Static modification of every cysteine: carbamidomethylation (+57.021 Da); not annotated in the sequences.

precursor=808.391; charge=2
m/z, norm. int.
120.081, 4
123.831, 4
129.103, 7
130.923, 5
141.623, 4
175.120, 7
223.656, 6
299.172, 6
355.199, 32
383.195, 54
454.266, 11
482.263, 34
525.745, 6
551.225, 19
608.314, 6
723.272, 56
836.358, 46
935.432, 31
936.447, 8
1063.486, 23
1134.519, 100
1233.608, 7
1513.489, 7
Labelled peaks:
ion	m/z
y_10	1134.519
y_6	723.272
b_4	383.195
y_7	836.358
b_5	482.263
a_4	355.199
y_8	935.432
y_9	1063.486
y_4	551.225
a_5	454.266
y_1	175.120
y_11	1233.608
internal-VAQ	299.172
Peptide call: [Gln->pyro-Glu]-QSALVAQVLGDCSER
Confidence in the match: near certain, 99%
Modifications: cyclisation to pyroglutamate on the N-terminus
Chemical formula: C66H110N20O25S
Share of listed intensity explained: 88%
Backbone bonds with an ion: 8 of 14
Measured neutral mass: 1614.767 Da
Order not fixed by the main ion series: Q1-L4, G10-D11, C12-E14

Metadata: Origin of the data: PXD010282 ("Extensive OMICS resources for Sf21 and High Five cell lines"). The study's record names Spodoptera frugiperda and Trichoplusia ni. The sample: strain: High Five; material: cells; extract: tryptic peptides, high pH reversed-phase prefractionated; method: MaxQuant Andromeda peak list, HCD FTMS. Digestion protease: trypsin. Fragments with a clear isotope pattern were recalculated as singly charged ions.